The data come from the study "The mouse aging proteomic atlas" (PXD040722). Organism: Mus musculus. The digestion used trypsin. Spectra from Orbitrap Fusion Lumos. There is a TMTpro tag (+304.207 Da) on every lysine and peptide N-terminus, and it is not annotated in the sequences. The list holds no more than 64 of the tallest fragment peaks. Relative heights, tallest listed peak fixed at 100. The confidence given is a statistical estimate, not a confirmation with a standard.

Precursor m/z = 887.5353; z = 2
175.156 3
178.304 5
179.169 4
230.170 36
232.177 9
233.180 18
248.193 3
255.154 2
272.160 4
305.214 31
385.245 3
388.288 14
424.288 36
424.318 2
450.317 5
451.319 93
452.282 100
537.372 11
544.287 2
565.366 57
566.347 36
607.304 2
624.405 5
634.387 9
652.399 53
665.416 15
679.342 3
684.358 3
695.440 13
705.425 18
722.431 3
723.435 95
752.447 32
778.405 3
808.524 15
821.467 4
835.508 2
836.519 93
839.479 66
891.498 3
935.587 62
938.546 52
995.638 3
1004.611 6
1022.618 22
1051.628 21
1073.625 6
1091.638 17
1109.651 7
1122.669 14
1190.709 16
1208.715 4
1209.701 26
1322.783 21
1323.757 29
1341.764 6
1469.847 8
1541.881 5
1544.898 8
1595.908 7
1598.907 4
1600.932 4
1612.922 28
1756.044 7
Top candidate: FLSAIVSSVDK (confidence 0.99)
Calculated mass: 1773.0533 Da; Explained intensity: 84%; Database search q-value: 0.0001; Protein match: Ras GTPase-activating-like protein IQGAP1 (Iqgap1, Q9JKF1); Protein positions: 1145-1155; Protein's organism: Mus musculus; Order taken from the database: none
Explained peaks: 452.282 is b1, 723.435 is b4, 451.319 is y1, 836.519 is b5, 839.479 is y5, 935.587 is b6, 565.366 is b2, 652.399 is b3, 938.546 is y6, 566.347 is y2, 424.288 is a1, 752.447 is y4, 305.214 is whole tag, 1323.757 is b10, 1209.701 is y9, 1022.618 is b7, 1051.628 is y7, 1322.783 is y10, 705.425 is b4-H2O, 1091.638 is b8-H2O, 1190.709 is b9-H2O, 808.524 is a5, 665.416 is y3, 1122.669 is y8, 695.440 is a4, 537.372 is a2, 634.387 is b3-H2O, 1109.651 is b8, 1004.611 is b7-H2O, 624.405 is a3, 272.160 is internal LSA, 821.467 is y5-H2O, 1208.715 is b9, 385.245 is internal LSAI